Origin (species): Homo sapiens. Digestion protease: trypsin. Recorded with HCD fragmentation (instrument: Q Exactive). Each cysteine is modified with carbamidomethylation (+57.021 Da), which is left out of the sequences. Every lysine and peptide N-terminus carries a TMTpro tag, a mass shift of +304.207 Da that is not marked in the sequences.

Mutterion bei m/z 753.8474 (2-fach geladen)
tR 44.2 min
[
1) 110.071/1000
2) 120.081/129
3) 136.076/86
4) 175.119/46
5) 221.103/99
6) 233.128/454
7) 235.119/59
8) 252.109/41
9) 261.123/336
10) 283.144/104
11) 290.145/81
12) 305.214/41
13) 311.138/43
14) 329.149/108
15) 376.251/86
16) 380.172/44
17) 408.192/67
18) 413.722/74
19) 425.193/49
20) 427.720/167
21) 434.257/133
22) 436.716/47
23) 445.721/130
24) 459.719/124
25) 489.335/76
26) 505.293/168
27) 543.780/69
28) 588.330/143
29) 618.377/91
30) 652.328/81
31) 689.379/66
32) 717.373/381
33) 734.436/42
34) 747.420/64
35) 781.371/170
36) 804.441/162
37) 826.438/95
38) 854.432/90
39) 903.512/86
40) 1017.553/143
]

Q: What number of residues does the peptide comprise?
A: 9 residues in total.

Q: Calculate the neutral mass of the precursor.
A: It is 1505.680 Da, since (m/z − 1.00728) × 2 gives that value.

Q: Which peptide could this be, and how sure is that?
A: EAM[+15.9949]EHPYFY
Conf.: 0.99

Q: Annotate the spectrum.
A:
329.149,y2
434.257,b1
505.293,b2
652.328,b3
781.371,b4
459.719,b5 2+
311.138,y2-H2O
588.330,b3-CH4SO
717.373,b4-CH4SO
854.432,b5-CH4SO
408.192,int. PYF
110.071,immonium H
120.081,immonium F
136.076,immonium Y
305.214,intact tag

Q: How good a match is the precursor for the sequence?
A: The error is -1.3 ppm, given a calculated m/z of 753.8484.

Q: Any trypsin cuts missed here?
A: Missed sites: 0.

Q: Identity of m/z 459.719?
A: The signal at m/z 459.719 is annotated b5 2+: the first 5 residues (EAMEH), charge 2+.

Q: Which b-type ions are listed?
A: b1, b2, b3, b4 and b5.